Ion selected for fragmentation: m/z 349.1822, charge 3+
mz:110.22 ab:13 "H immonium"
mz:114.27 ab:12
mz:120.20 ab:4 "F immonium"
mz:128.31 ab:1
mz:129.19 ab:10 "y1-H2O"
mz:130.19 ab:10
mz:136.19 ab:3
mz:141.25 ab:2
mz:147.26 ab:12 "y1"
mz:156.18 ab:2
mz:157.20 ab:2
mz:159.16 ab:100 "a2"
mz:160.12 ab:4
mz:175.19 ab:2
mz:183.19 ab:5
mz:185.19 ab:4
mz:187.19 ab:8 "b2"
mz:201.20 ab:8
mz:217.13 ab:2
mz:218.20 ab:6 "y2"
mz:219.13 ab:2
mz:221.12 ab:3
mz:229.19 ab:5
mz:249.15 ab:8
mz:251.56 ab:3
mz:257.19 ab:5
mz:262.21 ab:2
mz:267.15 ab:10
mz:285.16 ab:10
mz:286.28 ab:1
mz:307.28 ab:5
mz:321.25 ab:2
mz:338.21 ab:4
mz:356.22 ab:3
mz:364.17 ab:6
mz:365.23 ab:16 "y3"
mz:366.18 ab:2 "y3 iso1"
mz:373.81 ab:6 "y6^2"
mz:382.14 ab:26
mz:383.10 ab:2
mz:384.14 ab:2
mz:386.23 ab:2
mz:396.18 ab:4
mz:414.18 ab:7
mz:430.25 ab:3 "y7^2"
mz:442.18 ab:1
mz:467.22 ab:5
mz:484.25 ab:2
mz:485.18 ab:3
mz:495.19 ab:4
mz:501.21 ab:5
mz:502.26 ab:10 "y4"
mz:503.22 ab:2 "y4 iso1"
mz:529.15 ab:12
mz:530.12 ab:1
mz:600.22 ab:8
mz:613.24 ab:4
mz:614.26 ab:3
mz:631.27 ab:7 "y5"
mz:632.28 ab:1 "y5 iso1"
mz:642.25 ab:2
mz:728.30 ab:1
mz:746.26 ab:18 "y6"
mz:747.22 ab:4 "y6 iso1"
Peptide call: SVLDEHFAK
Posterior probability: 0.99
Formula: C47H72N12O15
Error: +0.7 ppm
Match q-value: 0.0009
Measured neutral mass: 1044.525 Da
Order not fixed by the main ion series: S1-V2

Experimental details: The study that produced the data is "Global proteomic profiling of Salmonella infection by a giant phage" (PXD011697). The sample was sourced from Salmonella phage SPN3US. Experimental condition: material: cells; medium: M9CA medium with glucose. Proteins were subjected to digestion with trypsin. The instrument used was Orbitrap Fusion Lumos. Fragment masses are of low resolution, good to about 0.5 m/z.